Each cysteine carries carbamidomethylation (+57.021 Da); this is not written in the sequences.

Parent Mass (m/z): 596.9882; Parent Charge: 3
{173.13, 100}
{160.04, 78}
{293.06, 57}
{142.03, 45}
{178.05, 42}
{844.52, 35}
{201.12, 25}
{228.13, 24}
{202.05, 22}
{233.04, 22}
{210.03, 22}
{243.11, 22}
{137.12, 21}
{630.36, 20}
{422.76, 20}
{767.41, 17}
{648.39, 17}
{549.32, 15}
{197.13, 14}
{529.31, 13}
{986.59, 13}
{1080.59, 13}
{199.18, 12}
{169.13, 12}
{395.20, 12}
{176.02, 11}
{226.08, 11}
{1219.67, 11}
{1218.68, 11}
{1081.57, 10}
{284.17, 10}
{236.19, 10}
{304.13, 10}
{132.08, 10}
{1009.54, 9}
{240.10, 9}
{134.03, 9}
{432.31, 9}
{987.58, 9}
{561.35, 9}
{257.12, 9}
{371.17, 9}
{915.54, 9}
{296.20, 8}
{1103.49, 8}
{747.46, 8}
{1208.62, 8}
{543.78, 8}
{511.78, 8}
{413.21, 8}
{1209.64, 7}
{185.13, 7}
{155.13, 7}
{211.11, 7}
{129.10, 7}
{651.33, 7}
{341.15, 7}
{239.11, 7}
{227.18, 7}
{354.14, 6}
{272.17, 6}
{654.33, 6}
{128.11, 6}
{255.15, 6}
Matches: {"TVNQQTMAAPVVK[Label:13C(6)15N(2)]EEK[Label:13C(6)15N(2)]": "near certain"}
PTMs: a heavy SILAC label on K13 and a heavy SILAC label on K16
Precursor mass error: +0.3 ppm
Explained intensity: 35%
Cleavages seen: 11 of 15
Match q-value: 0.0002
Protein: Protein PRRC2C (PRRC2C, Q9Y520)
Position in protein: 1121-1136
Species: Homo sapiens
Observed mass: 1787.943 Da
Peaks accounted for: 155.13 y1; 284.17 y2; 413.21 y3; 549.32 y4; 648.39 y5; 747.46 y6; 844.52 y7; 422.76 y7 2+; 915.54 y8; 986.59 y9; 1218.68 y11; 201.12 b2; 137.12 y1-H2O; 395.20 y3-H2O; 654.33 b6-H2O; 173.13 a2; 296.20 internal PVV; 304.13 internal TMA; 371.17 internal NQQ; 432.31 internal PVVK[Label:13C(6)15N(2)]; 561.35 internal PVVK[Label:13C(6)15N(2)]E

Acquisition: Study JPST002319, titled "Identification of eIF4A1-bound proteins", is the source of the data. Organism(s): Homo sapiens. Experimental condition: strain: HEK293; material: cells; extract: streptavidin pulldown; silac mix: light naive cells vs heavy SBP-tagged eIF4A1-expressing cells. The proteins had been digested by trypsin. Data acquired on Q Exactive.